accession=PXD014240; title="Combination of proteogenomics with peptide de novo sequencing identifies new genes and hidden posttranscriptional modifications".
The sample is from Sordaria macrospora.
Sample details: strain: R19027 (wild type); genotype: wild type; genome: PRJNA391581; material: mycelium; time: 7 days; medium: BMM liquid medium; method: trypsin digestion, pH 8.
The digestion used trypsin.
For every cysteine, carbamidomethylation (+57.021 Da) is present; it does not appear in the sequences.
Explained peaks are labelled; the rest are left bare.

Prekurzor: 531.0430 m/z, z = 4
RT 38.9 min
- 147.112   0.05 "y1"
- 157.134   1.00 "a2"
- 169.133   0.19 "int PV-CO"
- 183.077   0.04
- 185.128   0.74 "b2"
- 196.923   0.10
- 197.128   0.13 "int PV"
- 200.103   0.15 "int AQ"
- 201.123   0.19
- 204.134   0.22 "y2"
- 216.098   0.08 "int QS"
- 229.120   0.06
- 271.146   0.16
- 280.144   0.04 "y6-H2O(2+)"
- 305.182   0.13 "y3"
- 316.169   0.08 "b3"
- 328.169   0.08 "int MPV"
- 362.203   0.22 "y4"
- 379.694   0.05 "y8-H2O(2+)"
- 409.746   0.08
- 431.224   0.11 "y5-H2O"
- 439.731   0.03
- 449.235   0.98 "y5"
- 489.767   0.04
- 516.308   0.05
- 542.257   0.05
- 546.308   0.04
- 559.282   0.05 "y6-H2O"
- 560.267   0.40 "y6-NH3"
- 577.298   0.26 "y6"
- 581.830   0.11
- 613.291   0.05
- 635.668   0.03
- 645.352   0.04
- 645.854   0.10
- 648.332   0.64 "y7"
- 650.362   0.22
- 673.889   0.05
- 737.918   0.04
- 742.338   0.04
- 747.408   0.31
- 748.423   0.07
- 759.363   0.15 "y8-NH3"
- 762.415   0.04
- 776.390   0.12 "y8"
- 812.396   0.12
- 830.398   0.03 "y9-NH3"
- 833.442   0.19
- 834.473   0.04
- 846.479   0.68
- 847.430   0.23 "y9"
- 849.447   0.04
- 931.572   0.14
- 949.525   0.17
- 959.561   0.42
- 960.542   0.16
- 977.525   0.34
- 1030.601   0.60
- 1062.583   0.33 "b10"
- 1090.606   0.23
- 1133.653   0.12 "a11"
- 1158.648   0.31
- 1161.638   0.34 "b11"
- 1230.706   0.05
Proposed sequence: AIMPVIKGHDVIAQAQSGTGK
Posterior probability: 0.99
Chemical formula: C92H157N27O28S | Error: +0.8 ppm | Matched intensity: 56% | Bond coverage: 13 of 20 | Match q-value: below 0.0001 | Taxon: Sordaria macrospora